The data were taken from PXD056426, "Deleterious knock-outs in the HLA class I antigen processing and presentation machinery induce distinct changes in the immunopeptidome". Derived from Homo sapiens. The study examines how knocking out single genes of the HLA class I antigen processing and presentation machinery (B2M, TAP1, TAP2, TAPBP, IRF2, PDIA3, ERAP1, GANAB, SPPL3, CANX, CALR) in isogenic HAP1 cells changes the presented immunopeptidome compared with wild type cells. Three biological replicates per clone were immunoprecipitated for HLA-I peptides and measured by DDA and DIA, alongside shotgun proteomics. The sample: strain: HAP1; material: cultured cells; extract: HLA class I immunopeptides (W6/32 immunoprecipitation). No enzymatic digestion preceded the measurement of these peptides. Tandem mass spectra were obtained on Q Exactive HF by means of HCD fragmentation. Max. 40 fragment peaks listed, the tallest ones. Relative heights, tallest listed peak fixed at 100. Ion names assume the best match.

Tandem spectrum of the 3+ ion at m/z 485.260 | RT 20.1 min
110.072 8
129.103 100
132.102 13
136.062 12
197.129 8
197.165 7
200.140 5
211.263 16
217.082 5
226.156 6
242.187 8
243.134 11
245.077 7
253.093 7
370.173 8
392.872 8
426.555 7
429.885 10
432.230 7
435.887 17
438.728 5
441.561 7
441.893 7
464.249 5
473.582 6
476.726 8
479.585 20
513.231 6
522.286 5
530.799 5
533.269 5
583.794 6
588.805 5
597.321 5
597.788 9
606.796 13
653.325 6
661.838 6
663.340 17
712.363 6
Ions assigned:
y1 +L 132.102
y4 +HDE 513.231
y6 +AK 712.363
y10^2 606.796
y11^2 +L 663.340
b2 +KL 242.187
b10^2 597.321
b11^2 +E 661.838
y2-18 243.134
y8-17^2 476.726
y10-18^2 597.788
b9-18^2 530.799
b10-17^2 588.805
b11-17^2 653.325
prec-17^3 479.585
imm H 110.072
Best hit: KLKDQEAKHDEL
Estimated probability: 99%
Modified residues: none; Chemical formula: C62H104N18O22; Matched intensity: 35%; Cleavages seen: 6 of 11